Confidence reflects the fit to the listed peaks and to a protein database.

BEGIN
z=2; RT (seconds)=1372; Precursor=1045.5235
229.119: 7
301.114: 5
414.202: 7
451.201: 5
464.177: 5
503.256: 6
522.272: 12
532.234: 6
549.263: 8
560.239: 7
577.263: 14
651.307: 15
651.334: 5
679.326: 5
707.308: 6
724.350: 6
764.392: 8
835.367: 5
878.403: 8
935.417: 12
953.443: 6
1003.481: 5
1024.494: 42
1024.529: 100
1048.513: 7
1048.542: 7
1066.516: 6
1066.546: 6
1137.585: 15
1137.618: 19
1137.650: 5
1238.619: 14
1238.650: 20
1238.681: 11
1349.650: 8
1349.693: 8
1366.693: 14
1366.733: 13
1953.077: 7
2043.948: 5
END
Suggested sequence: LDANYFQTLPYLENFNK, confident, 99%
Molecular formula: C98H140N22O29; Precursor error: +8.0 ppm; Share of listed intensity explained: 49%; Cleavages seen: 10 of 16; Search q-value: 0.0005; Precursor neutral mass: 2089.032 Da; Order not shown by the fragments: L1-D2, A3-N4, P10-Y11, N14-K17
Ion assignments:
229.119	b2
301.114	internal-DAN
414.202	b4
464.177	internal-DANY
522.272	y4
549.263	a5
560.239	b5-NH3
577.263	b5
651.307	y5
707.308	b6-NH3
764.392	y6
835.367	b7-NH3
935.417	b8-H2O
953.443	b8
1024.494	y8
1048.513	b9-H2O
1066.516	b9
1137.585	y9
1238.650	y10
1349.693	y11-NH3
1366.693	y11

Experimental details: The digest was prepared with trypsin. Acquisition instrument: Q Exactive HF.